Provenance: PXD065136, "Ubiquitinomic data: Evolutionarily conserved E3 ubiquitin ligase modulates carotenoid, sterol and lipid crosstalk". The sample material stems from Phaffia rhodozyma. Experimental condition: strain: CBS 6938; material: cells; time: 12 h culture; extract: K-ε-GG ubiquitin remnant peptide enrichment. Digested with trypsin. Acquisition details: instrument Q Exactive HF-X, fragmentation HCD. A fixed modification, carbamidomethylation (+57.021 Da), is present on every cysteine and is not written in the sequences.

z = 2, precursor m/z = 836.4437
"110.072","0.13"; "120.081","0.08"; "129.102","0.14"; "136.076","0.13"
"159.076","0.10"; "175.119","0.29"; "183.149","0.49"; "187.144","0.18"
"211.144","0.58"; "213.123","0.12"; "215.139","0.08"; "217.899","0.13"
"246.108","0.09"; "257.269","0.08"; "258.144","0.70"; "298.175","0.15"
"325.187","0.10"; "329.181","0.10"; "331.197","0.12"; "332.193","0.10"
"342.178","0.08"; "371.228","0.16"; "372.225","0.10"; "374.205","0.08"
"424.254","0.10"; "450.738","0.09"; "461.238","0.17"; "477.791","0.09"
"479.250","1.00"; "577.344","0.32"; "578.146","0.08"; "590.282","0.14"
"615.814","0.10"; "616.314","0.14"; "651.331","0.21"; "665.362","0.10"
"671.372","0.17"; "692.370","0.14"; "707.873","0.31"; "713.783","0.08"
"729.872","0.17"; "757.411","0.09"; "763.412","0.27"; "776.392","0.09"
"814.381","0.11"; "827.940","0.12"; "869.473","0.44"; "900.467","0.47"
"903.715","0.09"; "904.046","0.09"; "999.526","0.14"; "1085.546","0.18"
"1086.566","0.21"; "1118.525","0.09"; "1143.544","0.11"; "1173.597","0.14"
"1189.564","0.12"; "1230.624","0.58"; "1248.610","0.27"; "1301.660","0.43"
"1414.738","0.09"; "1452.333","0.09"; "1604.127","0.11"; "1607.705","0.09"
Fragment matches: {"b3": 258.14, "y12": 1230.62, "y8": 900.47, "y13": 1301.66, "y5": 577.34, "y14++": 707.87, "y1": 175.12, "y7": 763.41, "y13++": 651.33, "y10": 1086.57, "b4": 371.23, "y9": 999.53, "y6": 692.37, "y12++ 13C": 616.31, "y11": 1173.60, "imm. H": 110.07, "y12++": 615.81, "internal LAGS": 329.18, "b2": 159.08, "b5-H2O": 424.25, "y14": 1414.74, "y8++": 450.74, "y15++": 757.41, "imm. F": 120.08}
Putative peptide: TGVLAGSSVHADAAFLR, 99%
Modified residues: none
Molecular formula: C73H118N22O23
Theoretical neutral mass: 1670.8740 Da
Intensity explained: 44%
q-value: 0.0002
Source protein: Oligoribonuclease (3'->5' exoribonuclease) (A0A0F7SR39)
Observed mass: 1670.873 Da